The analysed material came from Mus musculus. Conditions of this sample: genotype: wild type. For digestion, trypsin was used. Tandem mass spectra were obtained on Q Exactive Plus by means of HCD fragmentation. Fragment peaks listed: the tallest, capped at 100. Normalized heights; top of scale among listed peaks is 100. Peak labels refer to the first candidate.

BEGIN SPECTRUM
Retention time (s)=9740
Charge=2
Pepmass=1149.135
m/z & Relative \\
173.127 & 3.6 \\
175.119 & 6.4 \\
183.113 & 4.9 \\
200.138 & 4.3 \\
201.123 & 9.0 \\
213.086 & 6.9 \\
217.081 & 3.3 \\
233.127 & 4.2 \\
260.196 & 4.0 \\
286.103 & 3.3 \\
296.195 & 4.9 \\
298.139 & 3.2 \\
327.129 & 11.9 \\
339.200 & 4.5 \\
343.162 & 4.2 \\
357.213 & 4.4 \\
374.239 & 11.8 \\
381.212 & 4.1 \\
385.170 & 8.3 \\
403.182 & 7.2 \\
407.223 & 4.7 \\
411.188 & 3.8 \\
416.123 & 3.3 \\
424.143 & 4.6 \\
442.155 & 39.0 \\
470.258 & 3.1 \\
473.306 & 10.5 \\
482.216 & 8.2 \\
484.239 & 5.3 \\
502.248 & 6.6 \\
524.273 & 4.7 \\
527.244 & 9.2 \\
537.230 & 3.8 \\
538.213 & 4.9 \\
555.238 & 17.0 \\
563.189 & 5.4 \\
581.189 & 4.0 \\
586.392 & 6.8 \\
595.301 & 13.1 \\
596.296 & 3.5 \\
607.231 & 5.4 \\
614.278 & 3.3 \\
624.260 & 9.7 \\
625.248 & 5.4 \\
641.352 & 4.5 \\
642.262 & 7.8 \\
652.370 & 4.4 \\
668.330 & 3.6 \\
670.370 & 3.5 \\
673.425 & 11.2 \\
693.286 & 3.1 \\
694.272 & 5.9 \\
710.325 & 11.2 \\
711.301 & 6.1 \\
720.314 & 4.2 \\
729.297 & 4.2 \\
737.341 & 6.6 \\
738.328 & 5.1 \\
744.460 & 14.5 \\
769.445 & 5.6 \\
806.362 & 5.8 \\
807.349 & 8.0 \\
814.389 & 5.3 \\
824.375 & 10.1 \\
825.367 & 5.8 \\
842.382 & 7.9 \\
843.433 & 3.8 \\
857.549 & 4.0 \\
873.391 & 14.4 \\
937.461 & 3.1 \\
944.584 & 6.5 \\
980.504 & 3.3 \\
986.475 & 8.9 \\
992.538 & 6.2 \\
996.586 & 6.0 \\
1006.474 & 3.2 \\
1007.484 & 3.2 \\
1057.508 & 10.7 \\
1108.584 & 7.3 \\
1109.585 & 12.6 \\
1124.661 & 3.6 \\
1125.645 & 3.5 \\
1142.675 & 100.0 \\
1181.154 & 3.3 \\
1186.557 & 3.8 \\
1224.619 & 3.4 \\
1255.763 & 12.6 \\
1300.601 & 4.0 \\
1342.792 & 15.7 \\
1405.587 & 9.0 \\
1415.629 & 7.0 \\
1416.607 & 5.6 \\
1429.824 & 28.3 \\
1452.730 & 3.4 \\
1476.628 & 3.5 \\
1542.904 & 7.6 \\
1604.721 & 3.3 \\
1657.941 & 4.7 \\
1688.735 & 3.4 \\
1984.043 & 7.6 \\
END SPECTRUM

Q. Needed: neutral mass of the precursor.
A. By the relation M = (m/z − 1.00728) × 2, M is 2296.255 Da.

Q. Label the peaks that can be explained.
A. 173.127 = a2+, 183.113 = b2-H2O+, 201.123 = b2+, 260.196 = y2+, 296.195 = b3-H2O+, 327.129 = PDN internal, 343.162 = NDL internal, 357.213 = y3-NH3+, 374.239 = y3+, 403.182 = DLSS internal, 442.155 = PDND internal, 470.258 = PTSIA internal, 473.306 = y4+, 555.238 = PDNDL internal, 586.392 = y5+, 673.425 = y6+, 737.341 = b7-H2O+, 738.328 = b7-NH3+, 744.460 = y7+, 857.549 = y8+, 937.461 = b9-H2O+, 944.584 = y9+, 992.538 = y19++, 1124.661 = y11-H2O+, 1125.645 = y11-NH3+, 1142.675 = y11+, 1255.763 = y12+, 1342.792 = y13+, 1429.824 = y14+, 1542.904 = y15+, 1657.941 = y16+, 1984.043 = y19+

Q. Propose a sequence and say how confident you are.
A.
1) LSIPDNDLSSLPTSIASLVNLK (near certain, 99%)

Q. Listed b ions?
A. b2.

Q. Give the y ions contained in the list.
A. y2, y3, y4, y5, y6, y7, y8, y9, y11, y12, y13, y14, y15, y16 and y19.